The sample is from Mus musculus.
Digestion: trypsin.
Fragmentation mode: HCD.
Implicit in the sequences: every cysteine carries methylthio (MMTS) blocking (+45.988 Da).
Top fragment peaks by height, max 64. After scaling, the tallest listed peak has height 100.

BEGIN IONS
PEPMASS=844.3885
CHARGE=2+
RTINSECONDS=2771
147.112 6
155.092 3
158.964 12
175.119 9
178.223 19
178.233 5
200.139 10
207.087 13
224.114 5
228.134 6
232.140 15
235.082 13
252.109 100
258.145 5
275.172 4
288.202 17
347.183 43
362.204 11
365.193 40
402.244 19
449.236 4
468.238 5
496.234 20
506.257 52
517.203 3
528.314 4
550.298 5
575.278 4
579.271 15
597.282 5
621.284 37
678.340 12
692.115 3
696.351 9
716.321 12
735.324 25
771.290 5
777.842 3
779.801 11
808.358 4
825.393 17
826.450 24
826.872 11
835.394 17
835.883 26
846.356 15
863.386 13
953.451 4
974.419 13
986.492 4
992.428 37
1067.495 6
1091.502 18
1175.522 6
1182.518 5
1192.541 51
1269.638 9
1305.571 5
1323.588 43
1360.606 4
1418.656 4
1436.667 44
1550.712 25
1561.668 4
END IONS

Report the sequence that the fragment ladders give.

For the precursor at m/z 844.3885 in charge state 2+, the neutral mass is 1686.762 Da.

Reading from the C-terminal end, the y series starts at water plus a proton (19.018):
y1 147.112: +128.094 = K
y2 275.172: +128.060 = Q
y3 362.204: +87.032 = S
y4 449.236: +87.032 = S
y5 506.257: +57.021 = G
y6 621.284: +115.027 = possibly D
y7 735.324: +114.040 = N
y8 863.386: +128.062 = Q
y9 992.428: +129.042 = E
y10 1091.502: +99.074 = V
y11 1192.541: +101.039 = T
y12 1323.588: +131.047 = M
y13 1436.667: +113.079 = L/I
y14 1550.712: +114.045 = N
Interval from the last y ion to the full peptide (MH+): 137.06 = H

b ladder, read from the N-terminal end, beginning with a proton (1.007):
b2 252.109: +251.102 = tentatively H + N, order unknown
b3 365.193: +113.084 = L/I
b4 496.234: +131.041 = M
b5 597.282: +101.048 = T
b6 696.351: +99.069 = V
b7 825.393: +129.042 = E
b8 953.451: +128.058 = Q
b9 1067.495: +114.044 = N
b10 1182.518: +115.023 = possibly D

Partial sequence: HNLMTVEQN[115.023 Da]GSSQK. L stands for leucine or isoleucine, which have the same mass.

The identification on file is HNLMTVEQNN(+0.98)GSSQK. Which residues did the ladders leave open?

115.023: N(+0.98), 115.027 by calculation
The peptide's calculated mass is 1686.763 Da.

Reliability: confident, 99%
Peaks accounted for: 147.112 [y1], 200.139 [internal-NL-CO], 224.114 [a2], 228.134 [internal-NL], 235.082 [b2-NH3], 252.109 [b2], 258.145 [y2-NH3], 275.172 [y2], 347.183 [b3-H2O], 362.204 [y3], 365.193 [b3], 449.236 [y4], 468.238 [a4], 496.234 [b4], 506.257 [y5], 579.271 [b5-H2O], 597.282 [b5], 621.284 [y6], 678.340 [b6-H2O], 696.351 [b6], 735.324 [y7], 808.358 [b7-NH3], 825.393 [b7], 835.883 [prec-NH3++], 846.356 [y8-NH3], 863.386 [y8], 953.451 [b8], 974.419 [y9-H2O], 992.428 [y9], 1067.495 [b9], 1091.502 [y10], 1175.522 [y11-NH3], 1182.518 [b10], 1192.541 [y11], 1305.571 [y12-H2O], 1323.588 [y12], 1418.656 [y13-H2O], 1436.667 [y13], 1550.712 [y14]